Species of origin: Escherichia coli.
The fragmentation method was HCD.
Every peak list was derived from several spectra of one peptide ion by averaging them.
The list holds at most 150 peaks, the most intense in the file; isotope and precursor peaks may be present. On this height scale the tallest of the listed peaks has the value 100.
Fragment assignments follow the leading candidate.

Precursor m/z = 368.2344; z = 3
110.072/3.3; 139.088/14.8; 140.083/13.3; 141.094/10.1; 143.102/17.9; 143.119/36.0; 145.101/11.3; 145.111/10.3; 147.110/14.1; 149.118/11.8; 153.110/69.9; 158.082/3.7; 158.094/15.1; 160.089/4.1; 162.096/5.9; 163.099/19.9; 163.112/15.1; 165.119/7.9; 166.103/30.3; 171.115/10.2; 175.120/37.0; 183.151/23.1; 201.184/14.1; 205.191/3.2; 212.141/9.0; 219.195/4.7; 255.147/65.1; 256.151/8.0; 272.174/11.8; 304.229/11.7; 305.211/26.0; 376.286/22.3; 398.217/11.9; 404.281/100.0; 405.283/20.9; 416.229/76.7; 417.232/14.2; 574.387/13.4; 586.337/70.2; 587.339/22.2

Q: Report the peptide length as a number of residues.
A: It has 8 residues.

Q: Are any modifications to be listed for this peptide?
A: Yes, the peptide has an iTRAQ 8-plex tag on the N-terminus.

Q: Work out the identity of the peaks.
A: 143.119 int(IG-CO), 158.094 y1-NH3, 171.115 int(IG), 175.120 y1, 255.147 y2-NH3, 256.151 y2-NH3 iso1, 272.174 y2, 305.211 intact tag, 376.286 a1, 398.217 y4-H2O, 404.281 b1, 405.283 b1 iso1, 416.229 y4, 417.232 y4 iso1, 574.387 b3, 586.337 y6, 587.339 y6 iso1

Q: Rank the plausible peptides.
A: [+304.2054]-VIGIGSPR (99%)

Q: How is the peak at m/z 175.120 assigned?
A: m/z 175.120: y1, the last residue (R), charge 1+.

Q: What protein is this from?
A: NADH-quinone oxidoreductase subunit G (nuoG, P33602), residues 312 to 319.